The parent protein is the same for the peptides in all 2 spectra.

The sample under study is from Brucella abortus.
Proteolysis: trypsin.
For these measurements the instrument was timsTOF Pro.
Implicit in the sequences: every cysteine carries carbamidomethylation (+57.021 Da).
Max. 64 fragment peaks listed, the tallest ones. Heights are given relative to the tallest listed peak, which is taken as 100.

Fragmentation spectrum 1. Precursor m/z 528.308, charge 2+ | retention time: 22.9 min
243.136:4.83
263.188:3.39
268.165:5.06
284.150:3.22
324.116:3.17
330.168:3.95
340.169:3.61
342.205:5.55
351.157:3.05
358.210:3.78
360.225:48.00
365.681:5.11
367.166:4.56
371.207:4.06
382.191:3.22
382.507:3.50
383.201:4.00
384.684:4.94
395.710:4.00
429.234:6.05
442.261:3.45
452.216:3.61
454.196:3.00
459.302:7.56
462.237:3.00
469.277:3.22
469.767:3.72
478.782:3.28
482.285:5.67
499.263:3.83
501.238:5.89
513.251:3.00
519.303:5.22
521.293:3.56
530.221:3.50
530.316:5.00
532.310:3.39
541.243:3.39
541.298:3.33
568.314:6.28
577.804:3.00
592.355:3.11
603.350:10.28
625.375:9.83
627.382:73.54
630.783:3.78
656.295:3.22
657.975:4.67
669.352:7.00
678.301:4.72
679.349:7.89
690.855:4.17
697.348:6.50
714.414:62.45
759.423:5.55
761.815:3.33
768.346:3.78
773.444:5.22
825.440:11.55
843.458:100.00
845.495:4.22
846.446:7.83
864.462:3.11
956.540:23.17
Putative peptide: VLESPAVNVK
Chance of being right: 0.99
Alternatives: none in contention
Identified fragments: y8 = 843.458, y6 = 627.382, y7 = 714.414, y3 = 360.225, y9 = 956.540, y8-H2O = 825.440, b4 = 429.234, b3 = 342.205, precursor-H2O(2+) = 519.303, internal-PAV = 268.165, internal-LE = 243.136, internal-LES = 330.168, y9-H2O(2+) = 469.767, y4-NH3 = 442.261

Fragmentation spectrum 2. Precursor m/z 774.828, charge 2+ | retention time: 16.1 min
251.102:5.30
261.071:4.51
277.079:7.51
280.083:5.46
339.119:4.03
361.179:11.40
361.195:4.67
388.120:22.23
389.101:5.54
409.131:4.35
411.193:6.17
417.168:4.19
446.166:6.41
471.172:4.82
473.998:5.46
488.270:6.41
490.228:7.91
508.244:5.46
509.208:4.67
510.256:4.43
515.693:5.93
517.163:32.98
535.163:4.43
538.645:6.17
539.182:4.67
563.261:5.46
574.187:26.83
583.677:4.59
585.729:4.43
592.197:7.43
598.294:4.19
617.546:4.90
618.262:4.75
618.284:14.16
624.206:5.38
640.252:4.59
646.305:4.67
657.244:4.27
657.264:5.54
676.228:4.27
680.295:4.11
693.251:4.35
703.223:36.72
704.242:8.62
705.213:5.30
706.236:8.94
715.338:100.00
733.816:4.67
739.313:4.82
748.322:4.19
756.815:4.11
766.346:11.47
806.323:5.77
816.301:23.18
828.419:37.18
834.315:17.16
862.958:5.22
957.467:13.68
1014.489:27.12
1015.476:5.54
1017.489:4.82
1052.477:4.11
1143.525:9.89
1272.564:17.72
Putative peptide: EM[Oxidation]EEGELPQEGER
Chance of being right: 0.99
Alternatives: none in contention
Identified fragments: y6 = 715.338, y7 = 828.419, b6-H2O = 703.223, b4-H2O = 517.163, y9 = 1014.489, b5-H2O = 574.187, b7-H2O = 816.301, b3-H2O = 388.120, y11 = 1272.564, b7 = 834.315, y5 = 618.284, y8 = 957.467, y3 = 361.179, y10 = 1143.525, y4 = 490.228, b5 = 592.197, a7 = 806.323, y10-H2O(2+) = 563.261, b4-CH4SO = 471.172, b4 = 535.163

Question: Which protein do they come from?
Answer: Pseudouridine synthase (BruAb2_0201, Q579N9).

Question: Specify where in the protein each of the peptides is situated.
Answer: VLESPAVNVK (106-115), EMEEGELPQEGER (337-349).

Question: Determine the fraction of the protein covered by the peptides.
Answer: 4% coverage, from 23 of 581 residues.